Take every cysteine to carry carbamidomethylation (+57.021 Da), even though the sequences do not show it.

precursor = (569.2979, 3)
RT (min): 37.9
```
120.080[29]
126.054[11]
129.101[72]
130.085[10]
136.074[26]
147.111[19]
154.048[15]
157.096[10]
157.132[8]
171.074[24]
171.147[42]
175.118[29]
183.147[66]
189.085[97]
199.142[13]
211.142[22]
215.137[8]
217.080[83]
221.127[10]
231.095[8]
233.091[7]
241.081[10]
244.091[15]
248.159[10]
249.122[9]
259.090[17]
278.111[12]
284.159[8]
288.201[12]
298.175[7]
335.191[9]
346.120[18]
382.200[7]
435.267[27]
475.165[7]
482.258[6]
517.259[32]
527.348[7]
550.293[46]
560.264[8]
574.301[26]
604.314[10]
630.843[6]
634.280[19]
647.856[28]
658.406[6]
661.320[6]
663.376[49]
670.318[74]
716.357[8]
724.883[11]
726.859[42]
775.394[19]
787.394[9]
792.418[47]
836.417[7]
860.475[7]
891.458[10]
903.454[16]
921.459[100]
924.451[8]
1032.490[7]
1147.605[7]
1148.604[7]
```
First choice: GVPLGFGGPHAAYFSTK (99%)
Chemical formula: C81H116N20O21
Error: +5.6 ppm
Share of listed intensity explained: 28%
Termini: one end was not made by the enzyme
Stretches of unproven order: G1-V2, G5-P9, A12-Y13
Annotated peaks:
```
120.080[29] "immonium F"
126.054[11] "?"
129.101[72] "a2"
130.085[10] "y1-NH3"
136.074[26] "immonium Y"
147.111[19] "y1"
154.048[15] "?"
157.096[10] "b2"
157.132[8] "?"
171.074[24] "?"
171.147[42] "?"
175.118[29] "?"
183.147[66] "?"
189.085[97] "?"
199.142[13] "?"
211.142[22] "?"
215.137[8] "?"
217.080[83] "?"
221.127[10] "?"
231.095[8] "?"
233.091[7] "?"
241.081[10] "?"
244.091[15] "?"
248.159[10] "y2"
249.122[9] "?"
259.090[17] "?"
278.111[12] "?"
284.159[8] "?"
288.201[12] "?"
298.175[7] "?"
335.191[9] "y3"
346.120[18] "?"
382.200[7] "?"
435.267[27] "?"
475.165[7] "?"
482.258[6] "y4"
517.259[32] "y15^3"
527.348[7] "?"
550.293[46] "?"
560.264[8] "?"
574.301[26] "?"
604.314[10] "?"
630.843[6] "?"
634.280[19] "?"
647.856[28] "?"
658.406[6] "?"
661.320[6] "y13-H2O^2"
663.376[49] "?"
670.318[74] "y13^2"
716.357[8] "y6"
724.883[11] "?"
726.859[42] "y14^2"
775.394[19] "y15^2"
787.394[9] "y7"
792.418[47] "?"
836.417[7] "?"
860.475[7] "?"
891.458[10] "?"
903.454[16] "?"
921.459[100] "?"
924.451[8] "y8"
1032.490[7] "?"
1147.605[7] "?"
1148.604[7] "?"
```

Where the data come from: Proteins were cut into peptides with trypsin. How were the spectra acquired? On Orbitrap Exploris 480, using HCD.